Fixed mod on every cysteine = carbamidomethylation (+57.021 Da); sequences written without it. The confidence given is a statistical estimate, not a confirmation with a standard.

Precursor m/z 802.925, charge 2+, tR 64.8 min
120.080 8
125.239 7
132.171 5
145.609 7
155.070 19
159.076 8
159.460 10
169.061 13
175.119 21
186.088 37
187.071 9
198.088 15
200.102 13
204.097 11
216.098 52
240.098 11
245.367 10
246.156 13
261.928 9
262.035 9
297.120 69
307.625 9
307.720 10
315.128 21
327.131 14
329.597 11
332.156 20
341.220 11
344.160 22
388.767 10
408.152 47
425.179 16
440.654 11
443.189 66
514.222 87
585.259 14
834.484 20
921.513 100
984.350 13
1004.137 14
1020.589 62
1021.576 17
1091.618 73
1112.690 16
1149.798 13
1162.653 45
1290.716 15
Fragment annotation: 175.119: y1; 246.156: y2; 834.484: y7; 921.513: y8; 1020.589: y9; 1091.618: y10; 1162.653: y11; 1290.716: y12; 187.071: b2; 315.128: b3; 443.189: b4; 514.222: b5; 585.259: b6; 169.061: b2-H2O; 297.120: b3-H2O; 425.179: b4-H2O; 159.076: a2; 198.088: SQ-H2O internal; 200.102: QA internal; 216.098: SQ internal; 120.080: imm. F
Rank 1: [+42.0106]-GSQQAAVSFLTNLAR
Confidence: confident
Modifications: acetylation on the N-terminus
Theoretical neutral mass: 1603.8318 Da
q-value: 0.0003
Protein match: Prohibitin (LOC100791896, I1KW20)
Residues: 2-16
Organism: Glycine max

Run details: Biological source: Glycine max. Sample conditions: strain: Williams 82; material: stem; genotype: GmIFS2-YFP transgenic; treatment: Sclerotinia sclerotiorum infection; extract: anti-GFP co-immunoprecipitation. The sample was digested using trypsin. Instrument used: Q Exactive.